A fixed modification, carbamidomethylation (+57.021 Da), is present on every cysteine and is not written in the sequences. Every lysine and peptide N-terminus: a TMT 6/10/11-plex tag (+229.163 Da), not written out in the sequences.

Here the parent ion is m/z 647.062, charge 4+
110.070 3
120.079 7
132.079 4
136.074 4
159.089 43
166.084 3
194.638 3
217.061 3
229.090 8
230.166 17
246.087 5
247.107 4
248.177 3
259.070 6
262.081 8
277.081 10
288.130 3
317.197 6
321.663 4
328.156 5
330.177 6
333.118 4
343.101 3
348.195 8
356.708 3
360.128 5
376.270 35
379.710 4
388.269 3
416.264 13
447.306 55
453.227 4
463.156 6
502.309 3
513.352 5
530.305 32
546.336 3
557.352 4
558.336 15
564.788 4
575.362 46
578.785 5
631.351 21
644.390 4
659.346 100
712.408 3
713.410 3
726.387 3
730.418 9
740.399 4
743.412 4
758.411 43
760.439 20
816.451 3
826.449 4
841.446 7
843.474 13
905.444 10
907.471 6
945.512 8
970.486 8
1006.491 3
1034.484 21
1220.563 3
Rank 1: SVNEVM[Oxidation]EWMNNVM[Oxidation]NAQAK
Conf.: fairly confident, 95%
PTMs: oxidation on M6 and oxidation on M13; Formula: C103[13C]8H179N27[15N]2O35S3; Monoisotopic mass: 2584.2490 Da; Explained intensity: 84%; Cleavages seen: 13 of 17; Source protein: Heat shock protein 105 kDa (Hsph1, Q61699); Position in protein: 755-772; Observed mass: 2584.219 Da
Annotation:
y1 376.270
y2 447.306
y3 575.362
y5 760.439
y6 907.471
b1 317.197
b2 416.264
b3 530.305
b4 659.346
b5 758.411
b6 905.444
b7 1034.484
b8 1220.563
y3-H2O 557.352
y3-NH3 558.336
y5-NH3 743.412
y6-CH4SO 843.474
b5-H2O 740.399
b6-CH4SO 841.446
b7-CH4SO 970.486
a2 388.269
a3 502.309
a4 631.351
a5 730.418
a7 1006.491
internal NN 229.090
internal MN 246.087
internal VM[Oxidation] 247.107
internal M[Oxidation]E-H2O 259.070
internal M[Oxidation]N 262.081
internal M[Oxidation]E 277.081
internal NNV 328.156
internal M[Oxidation]NA 333.118
internal MNN 360.128
internal M[Oxidation]EW 463.156
immonium W 159.089
tag ion 230.166

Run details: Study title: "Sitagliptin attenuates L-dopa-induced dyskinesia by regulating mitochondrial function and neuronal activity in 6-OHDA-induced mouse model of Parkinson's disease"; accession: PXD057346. Derived from Mus musculus. Conditions of this sample: run type: fraction series; material: striatum; mixed conditions: vehicle + L-dopa and sitagliptin + L-dopa; fraction: fraction 11. The protein sample was treated with trypsin for digestion. Fragment spectra were generated by HCD and measured on Orbitrap Exploris 240.